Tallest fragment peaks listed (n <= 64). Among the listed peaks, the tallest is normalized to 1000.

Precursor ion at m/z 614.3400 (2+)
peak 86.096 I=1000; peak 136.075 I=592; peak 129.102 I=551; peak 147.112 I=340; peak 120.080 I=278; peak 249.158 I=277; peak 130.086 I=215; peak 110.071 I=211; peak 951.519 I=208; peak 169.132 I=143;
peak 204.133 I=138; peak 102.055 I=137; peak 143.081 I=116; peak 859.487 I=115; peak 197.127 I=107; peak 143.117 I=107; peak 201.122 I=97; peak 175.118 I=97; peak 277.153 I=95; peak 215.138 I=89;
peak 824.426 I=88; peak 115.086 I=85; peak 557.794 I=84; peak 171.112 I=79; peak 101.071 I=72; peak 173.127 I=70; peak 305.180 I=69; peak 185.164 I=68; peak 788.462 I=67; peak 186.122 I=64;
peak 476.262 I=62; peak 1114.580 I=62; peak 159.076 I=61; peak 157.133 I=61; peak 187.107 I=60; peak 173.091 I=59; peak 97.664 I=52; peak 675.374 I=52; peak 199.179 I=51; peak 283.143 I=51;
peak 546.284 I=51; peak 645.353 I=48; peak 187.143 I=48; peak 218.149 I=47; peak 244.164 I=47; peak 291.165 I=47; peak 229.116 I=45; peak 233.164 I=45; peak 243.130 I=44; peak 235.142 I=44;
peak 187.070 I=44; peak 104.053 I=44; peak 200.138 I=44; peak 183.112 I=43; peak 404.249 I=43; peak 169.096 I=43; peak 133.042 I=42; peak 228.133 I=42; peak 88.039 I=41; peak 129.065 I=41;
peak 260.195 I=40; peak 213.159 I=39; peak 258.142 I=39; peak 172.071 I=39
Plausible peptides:
1. LYYLRN(+0.98)LSGK (0.99)
Modified residues: deamidation on N6 | Error: -0.4 ppm | Explained intensity: 60% | Neutral mass: 1226.665 Da | Order not shown by the fragments: R5-N6
Fragment annotation:
- 86.096: imm. L/I
- 129.102: y1-H2O
- 130.086: y1-NH3
- 136.075: imm. Y
- 147.112: y1
- 173.127: internal LS-CO
- 183.112: internal LS-H2O
- 186.122: y2-H2O
- 187.107: y2-NH3
- 201.122: internal LS
- 204.133: y2
- 229.116: internal N(+0.98)L
- 249.158: a2
- 258.142: internal LSG
- 277.153: b2
- 291.165: y3
- 404.249: y4
- 476.262: y8++
- 557.794: y9++
- 675.374: y6
- 788.462: y7
- 824.426: b6
- 951.519: y8
- 1114.580: y9

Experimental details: Peptides were generated by digestion with trypsin. Acquisition details: instrument Q Exactive Plus, fragmentation HCD.